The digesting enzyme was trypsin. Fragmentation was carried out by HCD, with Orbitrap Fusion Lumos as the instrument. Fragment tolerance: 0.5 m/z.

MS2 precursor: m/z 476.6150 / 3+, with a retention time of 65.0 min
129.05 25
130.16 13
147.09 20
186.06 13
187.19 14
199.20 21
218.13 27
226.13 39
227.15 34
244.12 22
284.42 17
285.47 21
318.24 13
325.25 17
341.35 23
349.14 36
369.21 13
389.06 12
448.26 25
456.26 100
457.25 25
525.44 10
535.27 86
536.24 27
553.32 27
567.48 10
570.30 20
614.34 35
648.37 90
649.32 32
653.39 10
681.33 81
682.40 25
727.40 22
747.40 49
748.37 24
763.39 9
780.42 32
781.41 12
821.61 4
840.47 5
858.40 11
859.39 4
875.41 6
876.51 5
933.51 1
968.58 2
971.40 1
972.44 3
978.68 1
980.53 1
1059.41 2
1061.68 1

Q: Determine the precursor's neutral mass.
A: The expression (m/z − 1.00728) × 3 evaluates to 1426.823 Da.

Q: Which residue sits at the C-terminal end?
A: K, lysine.

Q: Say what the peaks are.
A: 147.09 -> y1 +K | 218.13 -> y2 +A | 349.14 -> y3 +M | 448.26 -> y4 +V | 535.27 -> y5 +S | 648.37 -> y6 +L | 747.40 -> y7 +V | 875.41 -> y8 +Q | 972.44 -> y9 +P | 244.12 -> b2 +KD | 456.26 -> b4 +VL | 553.32 -> b5 +P | 681.33 -> b6 +Q | 341.35 -> b6²⁺ | 780.42 -> b7 +V | 980.53 -> b9 +LS | 129.05 -> y1-H2O | 226.13 -> b2-H2O | 763.39 -> b7-NH3 | 457.25 -> b4 M+1 | 649.32 -> y6 M+1 | 682.40 -> b6 M+1 | 748.37 -> y7 M+1 | 781.41 -> b7 M+1

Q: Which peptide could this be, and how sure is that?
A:
  KDVLPQVLSVMAK	99%

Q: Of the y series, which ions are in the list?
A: y1, y2, y3, y4, y5, y6, y7, y8 and y9.

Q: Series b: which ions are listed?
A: b2, b4, b5, b6, b7 and b9.

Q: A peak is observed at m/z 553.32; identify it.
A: m/z 553.32 represents b5, namely the first 5 residues (KDVLP), charge 1+.

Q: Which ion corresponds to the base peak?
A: The annotation at m/z 456.26 is b4, which stands for the first 4 residues (KDVL), charge 1+.